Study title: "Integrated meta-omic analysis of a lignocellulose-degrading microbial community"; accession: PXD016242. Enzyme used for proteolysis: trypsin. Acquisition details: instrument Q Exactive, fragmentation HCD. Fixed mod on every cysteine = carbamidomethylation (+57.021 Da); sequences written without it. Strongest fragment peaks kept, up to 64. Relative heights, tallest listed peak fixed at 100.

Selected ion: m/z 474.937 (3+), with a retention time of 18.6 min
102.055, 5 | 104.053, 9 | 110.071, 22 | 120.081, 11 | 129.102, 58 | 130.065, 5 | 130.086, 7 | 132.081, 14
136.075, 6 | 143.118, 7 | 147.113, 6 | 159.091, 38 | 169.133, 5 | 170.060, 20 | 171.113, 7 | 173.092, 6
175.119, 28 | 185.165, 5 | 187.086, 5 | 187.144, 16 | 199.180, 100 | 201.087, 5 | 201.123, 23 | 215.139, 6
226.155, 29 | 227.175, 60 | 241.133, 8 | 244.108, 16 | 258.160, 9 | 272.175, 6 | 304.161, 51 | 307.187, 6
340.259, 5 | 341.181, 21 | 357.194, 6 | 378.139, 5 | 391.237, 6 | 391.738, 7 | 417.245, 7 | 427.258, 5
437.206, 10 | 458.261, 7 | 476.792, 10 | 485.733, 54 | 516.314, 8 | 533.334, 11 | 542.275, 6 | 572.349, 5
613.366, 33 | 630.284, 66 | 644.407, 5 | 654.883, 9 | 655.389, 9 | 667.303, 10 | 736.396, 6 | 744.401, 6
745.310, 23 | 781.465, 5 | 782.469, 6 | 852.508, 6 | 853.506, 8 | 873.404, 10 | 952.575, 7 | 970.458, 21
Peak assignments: 102.055: imm. E | 175.119: y1 | 199.180: a2 | 226.155: PK internal | 227.175: b2 | 304.161: y2 | 340.259: b3 | 341.181: PKD internal | 437.206: y7++ | 485.733: y8++ | 542.275: y9++ | 630.284: y5 | 667.303: PKDPND internal | 745.310: y6 | 873.404: y7 | 970.458: y8
Possible identities: {"ILLLPKDPNDER": "99%"}
Molecular formula: C63H107N17O20; Explained intensity: 50%; Cleavages seen: 8 of 11; Protein match: Peptide chain release factor 1 (prfA, A3DIL4); Protein's organism: Acetivibrio thermocellus; Measured neutral mass: 1421.789 Da; Stretches of unproven order: P8-D10
Probably mixed in: LGWIVAHKDIIR/3 at m/z 474.29, with 171.113: b2 | 357.194: b3 | 516.314: y4 | 644.407: y5 | 781.465: y6 | 852.508: y7